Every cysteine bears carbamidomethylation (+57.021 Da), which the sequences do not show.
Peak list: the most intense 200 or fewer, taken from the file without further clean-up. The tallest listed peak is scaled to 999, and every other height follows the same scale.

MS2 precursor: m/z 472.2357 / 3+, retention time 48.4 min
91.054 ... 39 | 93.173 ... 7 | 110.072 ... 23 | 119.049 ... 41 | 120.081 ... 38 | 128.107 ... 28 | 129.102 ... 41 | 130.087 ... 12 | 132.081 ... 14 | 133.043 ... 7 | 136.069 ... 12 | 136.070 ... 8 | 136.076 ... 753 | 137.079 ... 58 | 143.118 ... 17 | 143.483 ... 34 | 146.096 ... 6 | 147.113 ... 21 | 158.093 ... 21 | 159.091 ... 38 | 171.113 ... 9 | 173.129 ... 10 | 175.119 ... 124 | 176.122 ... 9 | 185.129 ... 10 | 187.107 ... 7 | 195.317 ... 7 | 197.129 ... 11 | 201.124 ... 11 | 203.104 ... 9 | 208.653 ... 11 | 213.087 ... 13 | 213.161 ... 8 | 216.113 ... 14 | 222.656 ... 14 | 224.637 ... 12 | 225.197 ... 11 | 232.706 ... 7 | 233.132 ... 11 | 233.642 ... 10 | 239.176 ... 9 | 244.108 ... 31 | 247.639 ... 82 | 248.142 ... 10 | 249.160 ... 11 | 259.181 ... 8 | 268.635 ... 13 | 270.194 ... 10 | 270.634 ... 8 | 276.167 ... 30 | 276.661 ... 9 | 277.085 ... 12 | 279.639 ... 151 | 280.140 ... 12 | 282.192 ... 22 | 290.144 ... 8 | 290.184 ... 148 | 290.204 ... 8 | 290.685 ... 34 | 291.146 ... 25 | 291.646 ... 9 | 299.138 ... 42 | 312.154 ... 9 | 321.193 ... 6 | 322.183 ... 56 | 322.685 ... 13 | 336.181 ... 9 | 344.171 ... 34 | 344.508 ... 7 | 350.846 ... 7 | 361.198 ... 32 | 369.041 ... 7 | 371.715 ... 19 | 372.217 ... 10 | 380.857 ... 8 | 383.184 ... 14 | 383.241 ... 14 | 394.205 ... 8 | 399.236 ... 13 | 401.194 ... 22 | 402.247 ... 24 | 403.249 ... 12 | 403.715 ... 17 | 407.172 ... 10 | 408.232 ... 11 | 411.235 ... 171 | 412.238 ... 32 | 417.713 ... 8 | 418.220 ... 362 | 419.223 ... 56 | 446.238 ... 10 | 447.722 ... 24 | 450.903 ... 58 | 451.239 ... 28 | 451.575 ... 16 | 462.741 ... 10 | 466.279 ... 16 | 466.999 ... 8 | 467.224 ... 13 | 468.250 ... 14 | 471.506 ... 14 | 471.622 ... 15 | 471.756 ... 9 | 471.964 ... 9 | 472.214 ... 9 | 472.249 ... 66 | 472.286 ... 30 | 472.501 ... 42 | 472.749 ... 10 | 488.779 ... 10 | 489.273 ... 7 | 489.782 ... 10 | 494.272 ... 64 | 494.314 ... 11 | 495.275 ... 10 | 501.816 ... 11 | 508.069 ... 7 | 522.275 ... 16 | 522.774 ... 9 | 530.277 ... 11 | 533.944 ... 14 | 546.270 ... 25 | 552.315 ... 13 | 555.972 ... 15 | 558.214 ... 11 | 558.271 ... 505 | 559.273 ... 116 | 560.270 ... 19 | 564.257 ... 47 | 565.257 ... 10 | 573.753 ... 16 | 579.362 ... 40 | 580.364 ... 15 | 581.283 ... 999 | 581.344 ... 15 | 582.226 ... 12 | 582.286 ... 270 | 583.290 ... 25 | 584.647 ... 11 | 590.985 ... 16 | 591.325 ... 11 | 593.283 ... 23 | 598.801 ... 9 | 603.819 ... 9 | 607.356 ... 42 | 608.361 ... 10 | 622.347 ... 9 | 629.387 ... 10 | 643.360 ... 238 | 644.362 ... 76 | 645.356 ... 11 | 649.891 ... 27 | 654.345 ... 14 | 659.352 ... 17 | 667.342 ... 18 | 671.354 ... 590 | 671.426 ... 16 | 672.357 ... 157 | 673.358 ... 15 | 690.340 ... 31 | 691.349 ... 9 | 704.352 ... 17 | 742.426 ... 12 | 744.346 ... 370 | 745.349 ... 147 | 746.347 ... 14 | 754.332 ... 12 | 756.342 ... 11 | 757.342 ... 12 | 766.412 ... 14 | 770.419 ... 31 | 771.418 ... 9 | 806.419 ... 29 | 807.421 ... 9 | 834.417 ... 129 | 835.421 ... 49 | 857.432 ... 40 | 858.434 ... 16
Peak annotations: no assignments
Interpretation: unknown
Observed mass: 1413.685 Da

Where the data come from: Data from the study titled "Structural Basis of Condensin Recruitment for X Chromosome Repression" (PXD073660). Derived from Caenorhabditis elegans. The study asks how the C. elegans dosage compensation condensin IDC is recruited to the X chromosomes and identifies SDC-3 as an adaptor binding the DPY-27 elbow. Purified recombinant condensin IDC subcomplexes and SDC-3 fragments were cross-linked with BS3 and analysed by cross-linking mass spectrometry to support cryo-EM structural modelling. Experimental condition: treatment: BS3 cross-linking; dose: 0.5 mM BS3; extract: in-gel trypsin digest of cross-linked bands. Digest: trypsin. Instrument of acquisition: Orbitrap Ascend.